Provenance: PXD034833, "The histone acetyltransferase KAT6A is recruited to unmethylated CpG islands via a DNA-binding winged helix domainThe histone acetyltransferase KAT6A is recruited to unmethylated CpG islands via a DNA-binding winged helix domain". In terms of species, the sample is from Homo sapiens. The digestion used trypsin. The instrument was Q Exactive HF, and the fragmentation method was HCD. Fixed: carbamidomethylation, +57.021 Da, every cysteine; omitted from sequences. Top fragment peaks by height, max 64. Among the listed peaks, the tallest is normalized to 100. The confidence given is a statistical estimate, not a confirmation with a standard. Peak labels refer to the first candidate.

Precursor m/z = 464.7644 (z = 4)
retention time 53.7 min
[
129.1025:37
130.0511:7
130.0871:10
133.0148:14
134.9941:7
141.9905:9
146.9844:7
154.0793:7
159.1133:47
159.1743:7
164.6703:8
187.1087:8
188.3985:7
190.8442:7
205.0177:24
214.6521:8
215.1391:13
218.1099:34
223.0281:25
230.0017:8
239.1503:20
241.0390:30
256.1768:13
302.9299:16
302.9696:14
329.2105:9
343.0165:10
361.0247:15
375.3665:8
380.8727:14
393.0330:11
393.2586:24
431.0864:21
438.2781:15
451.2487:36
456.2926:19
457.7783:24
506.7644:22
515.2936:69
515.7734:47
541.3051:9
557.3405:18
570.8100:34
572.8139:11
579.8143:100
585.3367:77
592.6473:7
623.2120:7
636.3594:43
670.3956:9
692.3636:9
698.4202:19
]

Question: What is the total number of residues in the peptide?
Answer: Length: 15 residues.

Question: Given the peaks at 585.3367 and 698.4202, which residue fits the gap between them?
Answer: It works out to 113.0835, which fits leucine or isoleucine (L/I) (residue mass 113.0841).

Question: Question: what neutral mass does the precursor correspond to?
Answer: Taking the proton mass 1.00728 off the m/z and then multiplying by 4 gives 1855.028 Da.

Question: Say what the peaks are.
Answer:
129.1025 → y1-18
130.0871 → y1-17
239.1503 → b2-17
256.1768 → b2
393.2586 → y6^2
438.2781 → b4-18
456.2926 → b4
457.7783 → y7^2
515.2936 → y8^2
557.3405 → a5
570.8100 → y9-18^2
579.8143 → y9^2
585.3367 → b5
636.3594 → y10^2
692.3636 → y11-17^2
698.4202 → b6

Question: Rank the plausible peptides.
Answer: {"VRVTELEDEVRNLRK": "almost certain, 99%"}